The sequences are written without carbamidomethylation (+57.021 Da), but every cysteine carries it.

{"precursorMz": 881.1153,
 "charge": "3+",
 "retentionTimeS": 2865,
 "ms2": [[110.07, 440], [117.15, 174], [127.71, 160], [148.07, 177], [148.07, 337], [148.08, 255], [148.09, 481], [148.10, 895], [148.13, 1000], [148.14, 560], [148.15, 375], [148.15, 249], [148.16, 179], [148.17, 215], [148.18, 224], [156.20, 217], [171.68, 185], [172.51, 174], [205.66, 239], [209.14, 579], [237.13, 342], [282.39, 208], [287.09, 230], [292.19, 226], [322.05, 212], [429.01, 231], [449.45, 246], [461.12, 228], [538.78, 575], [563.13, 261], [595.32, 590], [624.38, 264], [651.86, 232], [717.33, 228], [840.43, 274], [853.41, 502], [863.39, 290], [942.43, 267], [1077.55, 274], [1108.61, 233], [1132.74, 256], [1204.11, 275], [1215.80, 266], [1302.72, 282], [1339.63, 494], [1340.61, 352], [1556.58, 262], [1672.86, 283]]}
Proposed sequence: HVGPTRVEAELLPQCWEQINHK
Confidence: low, 60%
Precursor neutral mass: 2640.324 Da
Peaks accounted for:
110.07 immonium H
209.14 a2
237.13 b2
538.78 b10 2+
595.32 b11 2+
651.86 b12 2+
1302.72 b12
1339.63 y10

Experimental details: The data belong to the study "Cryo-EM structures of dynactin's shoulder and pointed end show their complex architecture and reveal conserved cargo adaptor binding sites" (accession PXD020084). The sample was obtained from Homo sapiens. Recorded for this sample: run type: fraction series; material: purified dynactin complex from brain; treatment: BS3 crosslinking; dose: 1.5 mM BS3; time: 2 hours crosslinking at 4 °C; extract: strong cation exchange crosslink enrichment; fraction: SCX fractions 22-23. Proteolytic enzyme: trypsin. Which instrument? Orbitrap Fusion Lumos.